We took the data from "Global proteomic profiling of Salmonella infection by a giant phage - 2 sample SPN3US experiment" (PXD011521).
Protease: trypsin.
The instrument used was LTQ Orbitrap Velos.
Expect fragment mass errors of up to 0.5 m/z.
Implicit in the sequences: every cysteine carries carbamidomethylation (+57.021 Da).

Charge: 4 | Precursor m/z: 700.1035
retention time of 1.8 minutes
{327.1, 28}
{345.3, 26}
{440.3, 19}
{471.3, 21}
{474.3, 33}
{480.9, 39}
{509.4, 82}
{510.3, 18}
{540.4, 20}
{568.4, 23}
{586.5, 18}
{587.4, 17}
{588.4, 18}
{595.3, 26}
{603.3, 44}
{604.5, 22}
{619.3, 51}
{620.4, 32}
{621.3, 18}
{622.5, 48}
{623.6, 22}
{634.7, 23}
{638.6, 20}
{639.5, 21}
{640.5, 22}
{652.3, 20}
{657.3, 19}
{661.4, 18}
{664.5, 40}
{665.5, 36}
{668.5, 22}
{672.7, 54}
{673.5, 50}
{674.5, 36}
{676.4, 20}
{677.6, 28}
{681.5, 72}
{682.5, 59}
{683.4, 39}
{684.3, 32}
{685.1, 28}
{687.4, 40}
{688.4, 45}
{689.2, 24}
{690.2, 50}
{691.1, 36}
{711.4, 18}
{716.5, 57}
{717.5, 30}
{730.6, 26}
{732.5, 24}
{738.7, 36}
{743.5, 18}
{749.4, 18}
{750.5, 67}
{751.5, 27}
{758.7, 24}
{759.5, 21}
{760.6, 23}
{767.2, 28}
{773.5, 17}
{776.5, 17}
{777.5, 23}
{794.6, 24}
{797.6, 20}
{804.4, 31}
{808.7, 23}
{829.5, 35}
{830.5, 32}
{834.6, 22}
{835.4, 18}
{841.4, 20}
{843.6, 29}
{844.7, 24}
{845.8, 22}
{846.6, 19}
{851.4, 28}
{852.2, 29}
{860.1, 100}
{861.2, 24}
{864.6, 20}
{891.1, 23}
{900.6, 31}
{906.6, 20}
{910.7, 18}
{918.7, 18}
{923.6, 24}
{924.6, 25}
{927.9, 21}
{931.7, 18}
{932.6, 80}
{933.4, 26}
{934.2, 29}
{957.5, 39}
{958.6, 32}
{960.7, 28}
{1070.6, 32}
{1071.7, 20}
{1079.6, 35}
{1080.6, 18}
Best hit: LMPEFWQFPTVSM(+15.99)GLGPIGAIYQAK
Confidence: 90%
Next best: none
Modified residues: oxidation on M13
Formula: C132H197N29O34S2
Theoretical neutral mass: 2796.4019 Da
Intensity explained: 24%
Bonds covered: 11 of 24
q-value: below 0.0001
Measured neutral mass: 2796.385 Da
Order not shown by the fragments: L1-E4, F5-W6, P9-V11, S12-G14, P17-I18, G19-A20, Y22-K25
Labelled peaks:
  509.4 y4
  622.5 y5
  750.5 y7
  960.7 y9
  711.4 y14 2+
  860.1 y17 2+
  471.3 b4
  804.4 b6
  932.6 b7
  1079.6 b8
  834.6 b14 2+
  891.1 b15 2+
  676.4 y6-NH3
  846.6 y8-NH3
  732.5 b12 2+ or y7-H2O
  510.3 y4 13C
  623.6 y5 13C
  751.5 y7 13C
  933.4 b7 13C
  1080.6 b8 13C